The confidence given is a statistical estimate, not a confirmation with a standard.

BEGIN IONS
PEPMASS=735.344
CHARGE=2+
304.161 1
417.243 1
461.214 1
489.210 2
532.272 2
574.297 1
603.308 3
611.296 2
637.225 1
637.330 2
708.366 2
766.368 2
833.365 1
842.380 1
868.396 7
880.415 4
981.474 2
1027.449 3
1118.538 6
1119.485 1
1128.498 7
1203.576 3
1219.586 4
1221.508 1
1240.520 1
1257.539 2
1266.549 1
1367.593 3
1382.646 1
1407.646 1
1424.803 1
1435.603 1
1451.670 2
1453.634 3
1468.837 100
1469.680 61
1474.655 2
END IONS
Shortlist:
1) SYTHIC(+57.02)AGASAFGK	fairly high, 90%
PTMs: carbamidomethylation on C6 | Calculated monoisotopic mass: 1468.6769 Da | Matched intensity: 38% | Bond coverage: 9 of 13 | Source protein: Electron transfer flavoprotein subunit alpha, mitochondrial (Etfa, Q99LC5) | Termini: one end was not made by the enzyme
Identified fragments:
ion	m/z
a4	461.214
b4	489.210
y7	637.330
y8	708.366
b7	833.365
y9	868.396
y10	981.474
y11	1118.538
b11	1119.485
y12	1219.586
b12	1266.549
y13	1382.646
p	1469.680

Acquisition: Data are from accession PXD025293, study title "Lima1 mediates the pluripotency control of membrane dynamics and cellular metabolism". Material from Mus musculus was analysed. Recorded for this sample: treatment: proximity-dependent biotinylation of Lima1 interactors; extract: anti-biotin antibody enrichment of biotinylated peptides. Enzyme used for proteolysis: trypsin. The instrument in this experiment was timsTOF Pro. Fragment m/z values are singly charged equivalents where a charge could be assigned, and as recorded otherwise.